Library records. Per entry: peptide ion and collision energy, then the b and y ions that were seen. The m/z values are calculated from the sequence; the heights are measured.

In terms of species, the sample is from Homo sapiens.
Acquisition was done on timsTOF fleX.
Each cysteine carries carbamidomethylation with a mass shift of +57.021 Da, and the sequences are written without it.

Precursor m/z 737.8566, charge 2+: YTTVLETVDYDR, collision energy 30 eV
265.12	407	b2+
453.21	257	y3+
465.23	335	b4+
568.24	592	y4+
578.32	694	b5+
667.30	383	y5+
707.36	347	b6+
768.35	329	y6+
897.39	999	y7+
907.48	329	b8+
1010.48	335	y8+
1022.50	413	b9+
1109.55	365	y9+
1210.59	323	y10+
1311.64	168	y11+

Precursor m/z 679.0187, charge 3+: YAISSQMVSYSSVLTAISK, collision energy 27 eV
235.11	511	b2+
348.19	302	b3+
800.92	929	y15++
844.43	987	y16++
880.42	662	b8+
900.97	999	y17++

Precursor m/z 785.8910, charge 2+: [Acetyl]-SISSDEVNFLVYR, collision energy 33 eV
330.17	687	b3+
338.18	999	y2+
437.25	687	y3+
532.22	907	b5+
550.33	513	y4+
661.27	605	b6+
697.40	760	y5+
760.34	211	b7+
811.45	596	y6+
874.38	504	b8+
910.51	678	y7+
1021.45	422	b9+
1039.56	92	y8+
1134.53	513	b10+
1154.58	348	y9+
1233.60	449	b11+
1241.62	422	y10+
1328.65	504	y11+

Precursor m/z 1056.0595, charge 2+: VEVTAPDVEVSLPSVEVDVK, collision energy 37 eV
328.19	781	b3+
361.21	326	y3+
460.28	692	y4+
500.27	999	b5+
589.32	406	y5+
811.42	485	b8+
872.47	208	y8+
940.46	831	b9+
985.56	653	y9+
1072.59	435	y10+
1171.66	534	y11+
1611.85	326	y15+

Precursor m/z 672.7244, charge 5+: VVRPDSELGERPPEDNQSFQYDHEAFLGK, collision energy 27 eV
317.22	629	y3+
392.20	934	b7++
448.75	888	b8++
458.73	953	y8++
477.26	999	b9++
567.32	102	b5+
604.29	999	y10++
619.83	620	b11++
654.36	472	b6+
664.37	435	y6+
668.35	426	b12++
677.82	879	y11++
721.34	453	y12++
781.40	379	b14++
783.40	796	b7+
785.37	860	y13++
801.43	204	y7+
838.92	453	b15++
842.39	379	y14++
896.48	333	b8+
899.91	842	y15++
916.45	296	y8+
1061.48	583	y18++
1082.55	675	b10+
1207.57	361	y10+

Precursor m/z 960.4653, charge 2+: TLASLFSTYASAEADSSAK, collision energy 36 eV
373.21	638	b4+
486.29	666	b5+
578.28	742	y6+
633.36	466	b6+
707.32	790	y7+
720.39	552	b7+
778.36	295	y8+
821.44	266	b8+
865.39	419	y9+
936.43	704	y10+
984.50	695	b9+
1055.54	171	b10+
1099.49	181	y11+
1142.57	999	b11+
1200.54	552	y12+
1434.64	409	y14+

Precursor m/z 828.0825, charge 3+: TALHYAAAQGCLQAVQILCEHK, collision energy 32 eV
423.24	107	b4+
572.76	184	b11++
586.30	194	b5+
613.32	87	y10++
629.31	659	b12++
657.34	669	b6+
686.33	126	y5+
728.37	941	b7+
728.85	892	b14++
799.41	679	b8+
799.41	524	y6+
842.42	999	y14++
898.96	611	b17++
913.46	475	y16++
927.47	466	b9+
927.47	844	y7+
948.97	699	y17++
955.50	718	b18++
984.49	107	b10+
1030.51	524	y18++
1097.58	349	y9+
1144.52	340	b11+

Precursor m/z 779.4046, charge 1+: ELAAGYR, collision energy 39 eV
243.13	999	b2+
314.17	913	b3+
442.23	505	b5+
537.28	795	y5+
605.29	419	b6+
650.36	956	y6+

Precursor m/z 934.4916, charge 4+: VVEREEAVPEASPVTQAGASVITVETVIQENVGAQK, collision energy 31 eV
403.23	452	y4+
616.34	170	y6+
648.83	999	b12++
745.38	564	y7+
746.89	811	b14++
861.44	264	b16++
873.44	317	y8+
896.96	417	b17++
912.48	476	b8+
925.47	646	b18++
972.03	376	y19++
986.53	311	y9+
1004.50	370	b20++
1210.64	300	b24++
1220.16	282	y24++

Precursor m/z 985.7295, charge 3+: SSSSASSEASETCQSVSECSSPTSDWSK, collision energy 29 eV
420.22	250	y3+
507.20	250	b6+
577.74	547	y10++
622.28	738	y5+
642.26	577	y11++
685.78	719	y12++
723.28	238	b8+
723.33	107	y6+
735.31	333	y13++
794.32	333	b9+
820.38	999	y7+
842.86	476	y15++
881.35	202	b10+
907.42	238	y8+
922.87	285	y16++
973.40	357	y17++
994.45	523	y9+
1010.39	416	b11+
1037.92	583	y18++
1081.44	494	y19++
1111.44	280	b12+
1154.48	333	y10+
1271.47	214	b13+
1283.52	208	y11+
1370.55	363	y12+

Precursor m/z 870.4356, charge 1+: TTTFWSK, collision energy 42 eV
234.14	999	y2+
420.22	794	y3+
567.29	479	y4+
637.30	931	b5+
668.34	643	y5+
724.33	561	b6+